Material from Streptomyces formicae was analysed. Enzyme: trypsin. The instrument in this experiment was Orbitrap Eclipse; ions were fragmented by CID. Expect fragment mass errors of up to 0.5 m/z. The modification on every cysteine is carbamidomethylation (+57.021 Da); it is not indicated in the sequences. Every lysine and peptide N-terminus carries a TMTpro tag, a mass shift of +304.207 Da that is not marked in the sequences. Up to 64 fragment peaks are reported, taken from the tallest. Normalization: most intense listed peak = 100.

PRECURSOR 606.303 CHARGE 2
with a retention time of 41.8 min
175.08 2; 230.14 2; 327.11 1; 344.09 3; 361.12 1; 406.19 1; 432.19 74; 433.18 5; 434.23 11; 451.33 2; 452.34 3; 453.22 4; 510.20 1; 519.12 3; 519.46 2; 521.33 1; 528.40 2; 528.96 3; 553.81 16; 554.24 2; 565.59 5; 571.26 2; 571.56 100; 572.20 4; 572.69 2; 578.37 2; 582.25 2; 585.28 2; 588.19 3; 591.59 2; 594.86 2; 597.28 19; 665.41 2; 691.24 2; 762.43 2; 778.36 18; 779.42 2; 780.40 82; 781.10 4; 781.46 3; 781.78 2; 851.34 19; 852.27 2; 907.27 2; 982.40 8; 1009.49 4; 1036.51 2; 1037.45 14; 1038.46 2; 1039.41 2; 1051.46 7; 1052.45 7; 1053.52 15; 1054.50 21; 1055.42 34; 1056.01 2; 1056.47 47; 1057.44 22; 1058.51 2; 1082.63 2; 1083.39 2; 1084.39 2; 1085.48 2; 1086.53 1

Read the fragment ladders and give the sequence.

The precursor ion at m/z 606.303 carries charge 2+, so its neutral mass is 1210.591 Da.

y ions: C-terminus first, starting mass water plus a proton (19.018):
y1 175.08: +156.06 = R
y3 432.19: +257.11 = tentatively A + W, or C(+57.02) + P, or E + Q, or R + T, order unknown
y 691.24: +259.05 = tentatively C(+57.02) + V, or M + Q, order unknown
y 778.36: +87.12 = S
Last y ion to MH+: 433.24 = E with the terminal +304.21

b fragments, read from the N-terminus, starting with one proton (1.007):
b1 434.23: +433.22 = E with the terminal +304.21
b 780.40: +346.17 = tentatively C(+57.02) + W, order unknown
b 851.34: +70.94 = A
b 1037.45: +186.11 = W
From the final b ion to the whole peptide (MH+ minus water): 156.14 = R

The steps fix ES<259.05>AWR, where a mass stands for residues that they leave open.

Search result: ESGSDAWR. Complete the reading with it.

GSD accounts for the 259.05 gap (calc. 259.080).
Peptide mass: 1210.590 Da (calculated).

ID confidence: 0.99
Labelled peaks:
175.08: y1
432.19: y3
691.24: y6
778.36: y7
434.23: b1
780.40: b5
851.34: b6
1037.45: b7
344.09: y2-NH3
762.43: b5-H2O
1009.49: a7
597.28: prec-H2O(2+)
433.18: y3 13C
779.42: y7 13C
852.27: b6 13C
1038.46: b7 13C